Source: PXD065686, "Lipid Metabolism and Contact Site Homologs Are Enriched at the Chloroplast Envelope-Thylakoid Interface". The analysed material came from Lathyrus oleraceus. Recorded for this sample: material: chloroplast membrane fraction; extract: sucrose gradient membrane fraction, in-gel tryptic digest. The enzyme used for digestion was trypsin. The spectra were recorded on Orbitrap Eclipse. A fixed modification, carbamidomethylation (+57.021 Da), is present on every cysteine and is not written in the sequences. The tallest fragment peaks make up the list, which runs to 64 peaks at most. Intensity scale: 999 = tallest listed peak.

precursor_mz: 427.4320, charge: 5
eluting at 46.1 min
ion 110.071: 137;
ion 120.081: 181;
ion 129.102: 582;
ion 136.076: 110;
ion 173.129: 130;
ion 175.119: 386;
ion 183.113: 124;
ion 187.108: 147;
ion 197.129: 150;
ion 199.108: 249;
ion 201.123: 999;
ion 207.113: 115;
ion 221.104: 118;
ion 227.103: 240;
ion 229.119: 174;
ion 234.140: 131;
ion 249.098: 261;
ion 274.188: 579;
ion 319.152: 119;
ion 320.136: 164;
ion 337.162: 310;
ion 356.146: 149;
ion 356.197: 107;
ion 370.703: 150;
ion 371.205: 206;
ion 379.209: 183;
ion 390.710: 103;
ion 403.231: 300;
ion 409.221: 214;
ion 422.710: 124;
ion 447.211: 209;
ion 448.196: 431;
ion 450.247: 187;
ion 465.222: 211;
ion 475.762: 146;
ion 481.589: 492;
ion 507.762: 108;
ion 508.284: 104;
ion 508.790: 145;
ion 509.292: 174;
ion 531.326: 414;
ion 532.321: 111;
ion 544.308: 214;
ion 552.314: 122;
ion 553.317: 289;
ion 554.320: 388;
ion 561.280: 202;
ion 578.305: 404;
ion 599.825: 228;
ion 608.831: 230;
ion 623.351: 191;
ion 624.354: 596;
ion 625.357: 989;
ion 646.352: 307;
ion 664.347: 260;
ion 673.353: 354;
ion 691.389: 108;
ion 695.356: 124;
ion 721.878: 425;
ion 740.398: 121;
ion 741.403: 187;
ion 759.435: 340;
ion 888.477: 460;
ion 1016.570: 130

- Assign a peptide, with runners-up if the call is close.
  LQHAQLPEEAKELDKEVR 99%

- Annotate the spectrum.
  274.188 y2, 481.589 y12 3+, 888.477 y7, 721.878 y12 2+, 531.326 y4, 578.305 b5, 175.119 y1, 673.353 y11 2+, 759.435 y6, 337.162 internal-QHA, 646.352 y5, 403.231 y3, 664.347 y11-H2O 2+, 608.831 y10 2+, 599.825 y10-H2O 2+, 544.308 y9 2+, 465.222 internal-QHAQ, 561.280 b5-NH3, 450.247 b4, 379.209 b3, 509.292 y8 2+ isotope, 356.146 internal-PEE, 508.790 y8 2+, 110.071 imm(H), 1016.570 y8, 691.389 b6

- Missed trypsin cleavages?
  Missed sites: 2, after K11 and K15.

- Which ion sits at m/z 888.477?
  The identity of the m/z 888.477 peak is y7: the last 7 residues (ELDKEVR), charge 1+.

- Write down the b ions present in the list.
  b3, b4, b5 and b6.